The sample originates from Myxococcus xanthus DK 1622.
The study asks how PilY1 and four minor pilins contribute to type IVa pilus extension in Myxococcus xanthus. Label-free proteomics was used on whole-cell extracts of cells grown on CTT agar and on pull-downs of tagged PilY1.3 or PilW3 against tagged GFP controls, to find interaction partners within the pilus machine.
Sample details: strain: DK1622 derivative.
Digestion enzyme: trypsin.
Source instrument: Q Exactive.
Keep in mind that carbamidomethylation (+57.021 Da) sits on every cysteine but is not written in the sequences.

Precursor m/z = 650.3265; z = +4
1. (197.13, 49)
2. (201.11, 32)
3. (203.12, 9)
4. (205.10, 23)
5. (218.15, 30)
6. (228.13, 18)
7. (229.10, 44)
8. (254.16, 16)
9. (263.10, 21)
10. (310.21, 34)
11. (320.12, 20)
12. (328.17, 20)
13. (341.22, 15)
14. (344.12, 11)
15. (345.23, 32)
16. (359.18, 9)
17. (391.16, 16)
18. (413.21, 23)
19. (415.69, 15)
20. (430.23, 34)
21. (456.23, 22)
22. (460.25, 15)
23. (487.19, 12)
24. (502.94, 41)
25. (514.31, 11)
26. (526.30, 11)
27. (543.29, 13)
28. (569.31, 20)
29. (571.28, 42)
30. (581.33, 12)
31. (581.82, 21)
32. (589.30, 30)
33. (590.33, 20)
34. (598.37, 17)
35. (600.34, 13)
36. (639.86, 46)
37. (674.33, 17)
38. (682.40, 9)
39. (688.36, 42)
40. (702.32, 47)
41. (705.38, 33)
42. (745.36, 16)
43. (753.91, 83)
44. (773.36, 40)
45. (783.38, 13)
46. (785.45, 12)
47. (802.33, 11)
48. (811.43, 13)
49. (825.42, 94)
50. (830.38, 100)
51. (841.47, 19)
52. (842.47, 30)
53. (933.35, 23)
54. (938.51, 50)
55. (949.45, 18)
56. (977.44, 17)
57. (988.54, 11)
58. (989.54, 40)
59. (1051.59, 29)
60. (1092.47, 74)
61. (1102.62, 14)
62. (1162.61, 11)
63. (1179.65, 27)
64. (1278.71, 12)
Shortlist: {"RPWMMAGFDPMVQLIHVEDVAR": 0.99}
Monoisotopic mass: 2597.2705 Da
Error: +2.4 ppm
Backbone bonds with an ion: 17 of 21
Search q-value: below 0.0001
Protein: UDP-glucose 4-epimerase (MXAN_1947, Q1DAY8)
Location: 187-208
Observed mass: 2597.277 Da
Interpreted peaks:
int(PM-28): 201.11
int(GF): 205.10
int(VQ): 228.13
int(PM): 229.10
b2: 254.16
int(FD): 263.10
int(GFD): 320.12
int(PMV): 328.17
int(VQL): 341.22
int(DPM): 344.12
y3: 345.23
int(MVQ): 359.18
int(AGFD): 391.16
y7(2+): 413.21
b7(2+): 415.69
int(PMVQ): 456.23
y4: 460.25
y13(3+): 502.94
y9(2+): 526.30
a4: 543.29
int(PMVQL): 569.31
b4: 571.28
y10-18(2+): 581.33
y10-17(2+): 581.82
y5: 589.30
y10(2+): 590.33
y11(2+): 639.86
a5: 674.33
y6: 688.36
b5: 702.32
y12(2+): 705.38
a6: 745.36
y13(2+): 753.91
b6: 773.36
y14(2+): 811.43
y7: 825.42
b7: 830.38
y8: 938.51
a8: 949.45
b8: 977.44
y9: 1051.59
b9: 1092.47
y10-17: 1162.61
y10: 1179.65
y11: 1278.71